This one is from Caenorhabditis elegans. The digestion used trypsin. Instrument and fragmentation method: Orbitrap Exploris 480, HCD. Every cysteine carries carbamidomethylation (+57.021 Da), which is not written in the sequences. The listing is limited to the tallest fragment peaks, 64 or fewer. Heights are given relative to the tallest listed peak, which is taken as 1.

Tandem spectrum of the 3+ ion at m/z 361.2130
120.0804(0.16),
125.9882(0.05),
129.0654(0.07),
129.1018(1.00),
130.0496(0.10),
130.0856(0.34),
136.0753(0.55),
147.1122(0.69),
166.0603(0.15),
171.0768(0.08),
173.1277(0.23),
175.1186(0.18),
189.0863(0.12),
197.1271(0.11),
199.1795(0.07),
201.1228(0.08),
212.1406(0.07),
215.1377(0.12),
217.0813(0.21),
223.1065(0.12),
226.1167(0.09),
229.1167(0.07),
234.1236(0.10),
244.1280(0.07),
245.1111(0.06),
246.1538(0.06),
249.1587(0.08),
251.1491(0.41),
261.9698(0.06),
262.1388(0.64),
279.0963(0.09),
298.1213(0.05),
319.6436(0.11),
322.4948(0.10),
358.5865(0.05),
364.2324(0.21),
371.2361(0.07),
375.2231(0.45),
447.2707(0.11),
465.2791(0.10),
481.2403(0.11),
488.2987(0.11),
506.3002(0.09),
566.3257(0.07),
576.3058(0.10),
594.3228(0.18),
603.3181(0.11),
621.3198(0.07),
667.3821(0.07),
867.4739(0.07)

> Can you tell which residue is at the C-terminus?
That is lysine (K).

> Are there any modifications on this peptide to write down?
No modification to report.

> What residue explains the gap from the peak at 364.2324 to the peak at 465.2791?
Between the peaks lies a gap of 101.0467, matching threonine (T), for which the residue mass is 101.0477.

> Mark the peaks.
147.1122 y1 +K; 262.1388 y2 +D; 375.2231 y3 +I; 251.1491 b2 +IH; 364.2324 b3 +L; 465.2791 b4 +T; 594.3228 b5 +E; 129.1018 y1-H2O; 130.0856 y1-NH3; 244.1280 y2-H2O; 245.1111 y2-NH3; 447.2707 b4-H2O; 576.3058 b5-H2O; 566.3257 a5; 197.1271 internal-LT-H2O; 201.1228 internal-ID-CO; 215.1377 internal-LT; 229.1167 internal-ID; 481.2403 internal-HLTE

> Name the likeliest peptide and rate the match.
{"IHLTEIIDK": "99%"}

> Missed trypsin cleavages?
Zero missed sites.